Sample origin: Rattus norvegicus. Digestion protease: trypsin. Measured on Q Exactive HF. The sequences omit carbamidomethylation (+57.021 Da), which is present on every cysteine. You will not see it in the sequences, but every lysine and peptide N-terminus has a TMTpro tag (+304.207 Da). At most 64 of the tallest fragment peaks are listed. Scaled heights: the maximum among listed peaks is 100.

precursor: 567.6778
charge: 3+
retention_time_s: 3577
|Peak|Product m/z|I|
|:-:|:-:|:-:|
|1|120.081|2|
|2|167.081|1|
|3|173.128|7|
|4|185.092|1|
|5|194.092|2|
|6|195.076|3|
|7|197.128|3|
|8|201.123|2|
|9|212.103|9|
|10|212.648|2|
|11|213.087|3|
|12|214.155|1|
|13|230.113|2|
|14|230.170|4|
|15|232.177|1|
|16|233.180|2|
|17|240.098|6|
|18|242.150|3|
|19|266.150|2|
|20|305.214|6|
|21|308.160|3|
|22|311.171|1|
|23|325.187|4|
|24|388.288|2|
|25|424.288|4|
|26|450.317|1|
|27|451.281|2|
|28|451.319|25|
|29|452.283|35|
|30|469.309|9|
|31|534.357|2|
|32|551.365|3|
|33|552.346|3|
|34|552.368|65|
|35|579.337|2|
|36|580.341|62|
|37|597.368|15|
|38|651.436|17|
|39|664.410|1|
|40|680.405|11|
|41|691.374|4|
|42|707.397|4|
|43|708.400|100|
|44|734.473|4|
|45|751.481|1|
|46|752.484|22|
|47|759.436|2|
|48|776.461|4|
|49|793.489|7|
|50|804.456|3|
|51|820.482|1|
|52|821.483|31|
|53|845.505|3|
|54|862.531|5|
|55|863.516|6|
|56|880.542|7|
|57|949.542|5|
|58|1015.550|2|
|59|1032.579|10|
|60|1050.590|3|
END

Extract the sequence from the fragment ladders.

The precursor sits at m/z 567.6778 with charge 3+, so the neutral mass is 1700.012 Da.

y ladder as read from the C-terminus, with water plus a proton (19.018) as the base:
y1 451.319: +432.301 = K(+304.21)
y2 552.368: +101.049 = T
y3 651.436: +99.068 = V
y4 752.484: +101.048 = T
y5 880.542: +128.058 = Q
From the last y ion up to MH+: 820.48 = a gap that this step does not resolve

Reading the b ions from the N-terminus, with a proton (1.007) as the start:
b1 452.283: +451.276 = F with the terminal +304.21
b2 580.341: +128.058 = Q
b3 708.400: +128.059 = Q
b4 821.483: +113.083 = L/I
b5 949.542: +128.059 = Q
b6 1050.590: +101.048 = T
Whole peptide (MH+, less water) minus the last b ion: 632.42 = a gap that this step does not resolve

The assignment is FQQIQTVTK, and calculation gives its mass as 1700.012 Da. The ladders do not distinguish L from I.

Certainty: 99%
Fragment matches: 120.081 (immonium F), 173.128 (int(TV-CO)), 201.123 (int(TV)), 212.103 (int(QT-H2O)), 214.155 (int(QI-CO)), 230.113 (int(QT)), 242.150 (int(QI)), 305.214 (tag ion), 424.288 (a1), 451.319 (y1), 452.283 (b1), 534.357 (y2-H2O), 552.346 (a2), 552.368 (y2), 580.341 (b2), 651.436 (y3), 680.405 (a3), 691.374 (b3-NH3), 708.400 (b3), 734.473 (y4-H2O), 752.484 (y4), 793.489 (a4), 804.456 (b4-NH3), 821.483 (b4), 862.531 (y5-H2O), 863.516 (y5-NH3), 880.542 (y5), 949.542 (b5), 1032.579 (b6-H2O), 1050.590 (b6)